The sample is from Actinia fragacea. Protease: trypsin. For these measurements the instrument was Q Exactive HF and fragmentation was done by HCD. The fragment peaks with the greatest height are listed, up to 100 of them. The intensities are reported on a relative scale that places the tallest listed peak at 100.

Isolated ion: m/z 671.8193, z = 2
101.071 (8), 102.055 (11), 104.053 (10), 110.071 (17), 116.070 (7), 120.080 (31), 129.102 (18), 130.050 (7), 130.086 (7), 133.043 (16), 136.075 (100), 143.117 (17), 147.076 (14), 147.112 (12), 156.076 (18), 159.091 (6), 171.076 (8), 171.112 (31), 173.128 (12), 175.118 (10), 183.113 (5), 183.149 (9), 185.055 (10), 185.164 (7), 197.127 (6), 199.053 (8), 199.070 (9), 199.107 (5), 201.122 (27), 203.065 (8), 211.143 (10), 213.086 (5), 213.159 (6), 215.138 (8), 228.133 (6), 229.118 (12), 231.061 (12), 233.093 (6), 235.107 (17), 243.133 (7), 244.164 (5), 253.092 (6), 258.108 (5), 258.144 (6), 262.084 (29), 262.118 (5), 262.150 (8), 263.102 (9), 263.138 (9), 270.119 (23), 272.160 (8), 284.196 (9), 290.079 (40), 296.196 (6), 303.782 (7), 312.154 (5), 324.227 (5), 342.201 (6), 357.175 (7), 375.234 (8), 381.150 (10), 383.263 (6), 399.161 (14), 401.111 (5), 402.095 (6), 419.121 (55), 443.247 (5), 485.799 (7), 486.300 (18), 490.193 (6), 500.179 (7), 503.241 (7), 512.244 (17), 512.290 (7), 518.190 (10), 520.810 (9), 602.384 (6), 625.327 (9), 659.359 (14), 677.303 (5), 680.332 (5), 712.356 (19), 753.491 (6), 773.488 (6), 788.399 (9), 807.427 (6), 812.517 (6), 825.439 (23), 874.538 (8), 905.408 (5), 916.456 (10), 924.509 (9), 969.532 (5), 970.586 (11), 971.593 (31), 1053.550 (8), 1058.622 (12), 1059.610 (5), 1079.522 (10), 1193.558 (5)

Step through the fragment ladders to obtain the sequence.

The precursor's neutral mass is 1341.624 Da, given m/z 671.8193 and charge 2+.

The y-ion series, read from the C-terminus, with a start of 19.018 (water plus a proton):
y1 156.076: +137.058 = H
y2 270.119: +114.043 = N
y3 399.161: +129.042 = E
y4 512.244: +113.083 = L/I
y5 625.327: +113.083 = L/I
y6 712.356: +87.029 = S
y7 825.439: +113.083 = L/I
y8 924.509: +99.070 = V
y9 1053.550: +129.041 = E
MH+ minus the last y ion: 289.08 = a gap that may be C(+57.02) + E (this step gives no order)

b series from the N-terminal end, starting value H+ (1.007):
b2 290.079: +289.072 = a gap that may be C(+57.02) + E (this step gives no order)
b3 419.121: +129.042 = E
b4 518.190: +99.069 = V

These singly charged ions give only part of the sequence: (289.072 Da)EVLSLLENH. L is written for L/I.

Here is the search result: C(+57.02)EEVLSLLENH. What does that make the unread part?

289.072: C(+57.02)E, 289.073 by calculation
The whole peptide comes to 1341.623 Da, against 1341.624 measured.

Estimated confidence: 99%
Peaks accounted for: 102.055 [E immonium], 110.071 [H immonium], 133.043 [a1], 156.076 [y1], 253.092 [y2-NH3], 262.084 [a2], 270.119 [y2], 290.079 [b2], 342.201 [int EVL], 357.175 [int LEN], 381.150 [y3-H2O], 399.161 [y3], 401.111 [b3-H2O], 419.121 [b3], 443.247 [int SLLE], 490.193 [a4], 500.179 [b4-H2O], 512.244 [y4], 518.190 [b4], 625.327 [y5], 712.356 [y6], 807.427 [y7-H2O], 825.439 [y7], 924.509 [y8], 1053.550 [y9]